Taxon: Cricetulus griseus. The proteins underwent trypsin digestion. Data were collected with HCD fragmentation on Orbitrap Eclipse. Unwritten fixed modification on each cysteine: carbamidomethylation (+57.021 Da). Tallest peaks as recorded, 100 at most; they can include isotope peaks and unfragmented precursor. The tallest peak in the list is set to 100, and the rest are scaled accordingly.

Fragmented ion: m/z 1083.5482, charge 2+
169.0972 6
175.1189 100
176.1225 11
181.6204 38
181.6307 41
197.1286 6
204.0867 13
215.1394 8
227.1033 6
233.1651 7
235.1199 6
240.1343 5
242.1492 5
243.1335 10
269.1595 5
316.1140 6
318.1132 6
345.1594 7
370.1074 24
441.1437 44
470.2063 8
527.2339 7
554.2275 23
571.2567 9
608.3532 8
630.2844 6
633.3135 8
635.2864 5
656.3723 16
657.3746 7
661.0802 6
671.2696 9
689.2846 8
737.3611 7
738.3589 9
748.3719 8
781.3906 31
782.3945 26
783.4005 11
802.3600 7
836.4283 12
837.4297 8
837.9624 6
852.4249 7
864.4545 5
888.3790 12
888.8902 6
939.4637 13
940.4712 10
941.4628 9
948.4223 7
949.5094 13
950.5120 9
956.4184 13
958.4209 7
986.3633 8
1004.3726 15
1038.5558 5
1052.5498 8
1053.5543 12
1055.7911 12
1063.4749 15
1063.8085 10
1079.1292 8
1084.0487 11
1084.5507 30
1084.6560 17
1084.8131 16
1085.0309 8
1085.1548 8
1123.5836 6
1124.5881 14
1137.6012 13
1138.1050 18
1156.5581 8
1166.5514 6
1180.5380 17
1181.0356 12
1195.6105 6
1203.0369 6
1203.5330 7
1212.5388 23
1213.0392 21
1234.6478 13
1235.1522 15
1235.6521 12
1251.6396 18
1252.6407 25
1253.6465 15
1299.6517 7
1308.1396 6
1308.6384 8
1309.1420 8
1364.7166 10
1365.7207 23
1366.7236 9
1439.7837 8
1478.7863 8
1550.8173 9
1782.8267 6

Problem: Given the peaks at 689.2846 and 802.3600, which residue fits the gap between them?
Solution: Gap: 113.0754 | Match: leucine or isoleucine (L/I) | Residue mass: 113.0841

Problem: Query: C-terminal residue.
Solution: Lysine, symbol K.

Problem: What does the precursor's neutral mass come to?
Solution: 2165.082 Da, from (m/z − 1.00728) × 2.

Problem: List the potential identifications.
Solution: ELMGEEILGAALSAPLTCYK - 99%

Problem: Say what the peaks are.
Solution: 215.1394: a2, 243.1335: b2, 470.2063: y3, 554.2275: y4-NH3, 571.2567: y4, 671.2696: b6-H2O, 689.2846: b6, 781.3906: y6, 782.3945: y6 iso1, 783.4005: y6 iso2, 802.3600: b7, 852.4249: y7, 939.4637: y8, 940.4712: y8 iso1, 1052.5498: y9, 1123.5836: y10, 1251.6396: y12, 1252.6407: y12 iso1, 1253.6465: y12 iso2, 1364.7166: y13

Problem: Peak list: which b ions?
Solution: b2, b6 and b7.